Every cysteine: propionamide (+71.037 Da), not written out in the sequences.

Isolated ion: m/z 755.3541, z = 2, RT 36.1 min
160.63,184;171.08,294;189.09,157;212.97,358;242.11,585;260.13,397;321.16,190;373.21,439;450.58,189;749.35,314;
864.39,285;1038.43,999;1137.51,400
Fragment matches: 171.08 b2-H2O, 189.09 b2, 242.11 b3-H2O, 260.13 b3, 321.16 y2, 373.21 b4, 749.35 y7, 864.39 y8, 1038.43 y9, 1137.51 y10
Best hit: STALVCDNGSGLCK, firm, 99%
Modifications: only the fixed ones
Mass error: -1.8 ppm
Bond coverage: 7 of 13
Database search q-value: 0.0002
Source protein: Actin, aortic smooth muscle (ACTA2, P62739)
Location: 7-20
Organism: Bos taurus
Precursor neutral mass: 1508.694 Da
Order not fixed by the main ion series: S1-T2, N8-L12, C13-K14

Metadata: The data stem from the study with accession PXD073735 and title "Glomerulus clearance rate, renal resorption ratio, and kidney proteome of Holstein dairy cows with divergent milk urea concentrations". The sample under study is from Bos taurus. Sample conditions: strain: German Holstein; material: kidney cortex and medulla; medium: total mixed ration, 15% crude protein. Proteins were proteolysed with trypsin. Which instrument? Q Exactive HF.